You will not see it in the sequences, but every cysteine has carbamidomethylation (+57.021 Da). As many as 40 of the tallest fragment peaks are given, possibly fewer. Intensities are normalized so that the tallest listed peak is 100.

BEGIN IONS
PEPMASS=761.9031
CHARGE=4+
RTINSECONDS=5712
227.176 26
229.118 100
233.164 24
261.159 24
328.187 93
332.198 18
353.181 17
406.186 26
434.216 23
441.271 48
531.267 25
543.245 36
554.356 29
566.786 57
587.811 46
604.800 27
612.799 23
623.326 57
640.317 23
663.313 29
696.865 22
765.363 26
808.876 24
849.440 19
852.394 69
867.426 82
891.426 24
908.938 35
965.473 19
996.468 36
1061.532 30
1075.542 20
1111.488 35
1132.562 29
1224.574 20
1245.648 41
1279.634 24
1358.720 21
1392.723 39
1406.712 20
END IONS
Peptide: DLVILLFETALLSSGFTLDEPQVHACR (firm)
Modifications: only the fixed ones
Formula: C137H218N34O42S
Monoisotopic mass: 3043.5689 Da
Error: +4.7 ppm
Bond coverage: 16 of 26
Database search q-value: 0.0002
Order taken from the database: D1-L2, L6-A10, G15-F16, P21-V23, A25-R27
Ion assignments:
y3: 406.186
y4: 543.245
y7: 867.426
y7^2: 434.216
y8: 996.468
y9: 1111.488
y10: 1224.574
y10^2: 612.799
y11^2: 663.313
y13^2: 765.363
y14^2: 808.876
y15^2: 852.394
y16^2: 908.938
y17^2: 965.473
b2: 229.118
b3: 328.187
b4: 441.271
b5: 554.356
int. IL: 227.176
int. LF-CO: 233.164
int. LF: 261.159

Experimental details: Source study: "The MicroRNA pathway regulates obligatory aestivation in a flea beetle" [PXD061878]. Source species: Psylliodes chrysocephalus. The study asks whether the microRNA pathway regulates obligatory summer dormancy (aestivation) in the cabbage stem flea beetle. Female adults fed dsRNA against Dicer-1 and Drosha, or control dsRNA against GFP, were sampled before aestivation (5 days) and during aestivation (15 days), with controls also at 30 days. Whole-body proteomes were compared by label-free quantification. Experimental condition: material: whole body, adult females (pool of 4). Digested with trypsin. MS2 spectra: HCD, acquired on Q Exactive.